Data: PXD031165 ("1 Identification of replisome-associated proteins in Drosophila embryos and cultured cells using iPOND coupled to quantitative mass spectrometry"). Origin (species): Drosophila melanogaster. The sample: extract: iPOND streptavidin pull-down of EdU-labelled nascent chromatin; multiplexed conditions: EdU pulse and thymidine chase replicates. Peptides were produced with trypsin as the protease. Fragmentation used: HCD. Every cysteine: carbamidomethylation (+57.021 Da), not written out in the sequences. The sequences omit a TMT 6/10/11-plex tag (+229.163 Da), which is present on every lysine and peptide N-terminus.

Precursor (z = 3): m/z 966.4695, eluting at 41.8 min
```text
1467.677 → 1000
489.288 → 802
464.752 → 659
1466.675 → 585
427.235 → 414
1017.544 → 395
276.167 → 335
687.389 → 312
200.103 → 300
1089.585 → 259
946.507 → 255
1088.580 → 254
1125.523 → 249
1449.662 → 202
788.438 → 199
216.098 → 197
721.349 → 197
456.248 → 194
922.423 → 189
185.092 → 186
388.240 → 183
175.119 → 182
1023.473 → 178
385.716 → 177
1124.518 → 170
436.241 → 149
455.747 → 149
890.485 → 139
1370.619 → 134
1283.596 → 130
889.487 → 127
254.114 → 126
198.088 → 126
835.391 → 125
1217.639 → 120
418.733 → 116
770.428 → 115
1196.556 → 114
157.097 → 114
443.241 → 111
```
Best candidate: SATPTTTGAAQSQPSSATTSNGTASETR
Confidence in the match: firm
Competing matches: none
Modified residues: only the fixed ones
Elemental formula: C112[13C]4H194N35[15N]O50
Calculated monoisotopic mass: 2896.3849 Da
Mass error: +0.6 ppm
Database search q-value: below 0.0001
Residues whose order the peaks leave open: S1-A2, P4-T5, Q11-Q13, P14-A17, G22-E26
Identified fragments: int. PS-CO at 157.097 | y_1 at 175.119 | int. PS at 185.092 | int. QS-H2O at 198.088 | int. AQ at 200.103 | int. QS at 216.098 | y_2 at 276.167 | b_2 at 388.240 | b_3 at 489.288 | b_5 at 687.389 | y_7 at 721.349 | b_6-H2O at 770.428 | b_6 at 788.438 | y_8 at 835.391 | b_7 at 889.487 | b_7 isotope at 890.485 | y_9 at 922.423 | b_8 at 946.507 | b_9 at 1017.544 | y_10 at 1023.473 | b_10 at 1088.580 | b_10 isotope at 1089.585 | y_11 at 1124.518 | y_25-NH3²⁺ at 1196.556 | y_15 at 1466.675 | y_15 isotope at 1467.677